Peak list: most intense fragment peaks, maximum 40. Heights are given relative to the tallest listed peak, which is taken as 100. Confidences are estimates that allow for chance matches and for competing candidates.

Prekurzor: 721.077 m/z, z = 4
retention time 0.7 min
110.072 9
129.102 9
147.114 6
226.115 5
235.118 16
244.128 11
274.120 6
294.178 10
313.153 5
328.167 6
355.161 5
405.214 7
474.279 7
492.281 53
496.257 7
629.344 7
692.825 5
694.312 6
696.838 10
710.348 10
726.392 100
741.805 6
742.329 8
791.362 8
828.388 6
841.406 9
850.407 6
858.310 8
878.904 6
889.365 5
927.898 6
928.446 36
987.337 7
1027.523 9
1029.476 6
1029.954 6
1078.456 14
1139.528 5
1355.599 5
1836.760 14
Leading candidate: KDS[Phospho]FGNEEPRGGQVDGTVSDPHPTFK
Est. probability: 99%
Bonds covered: 12 of 25
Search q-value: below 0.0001
Precursor neutral mass: 2880.279 Da
Order not shown by the fragments: K1-D2, S3-E7, P9-Q13, V14-T17, P23-T24
Assignments: immonium H at 110.072; y1-18 at 129.102; y1 at 147.114; b2-18 at 226.115; int PH at 235.118; b2 at 244.128; y2 at 294.178; b3-98 at 313.153; y4-18 at 474.279; y4 at 492.281; y5 at 629.344; b13-98^2 at 692.825; y6 at 726.392; b13^2 at 741.805; b16-98^2 at 828.388; y7 at 841.406; b7 at 858.310; b17-98^2 at 878.904; b8-98 at 889.365; b17^2 at 927.898; y8 at 928.446; b8 at 987.337; y9 at 1027.523; b20-98^2 at 1029.476; b20^2 at 1078.456; b17-18 at 1836.760

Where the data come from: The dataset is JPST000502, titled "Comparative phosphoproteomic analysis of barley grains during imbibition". Sample details: organism: Hordeum vulgare; strain: Golden Promise; material: embryo; extract: phosphopeptide enrichment (HAMMOC, titania). Digestion: trypsin. The data come from TripleTOF 5600.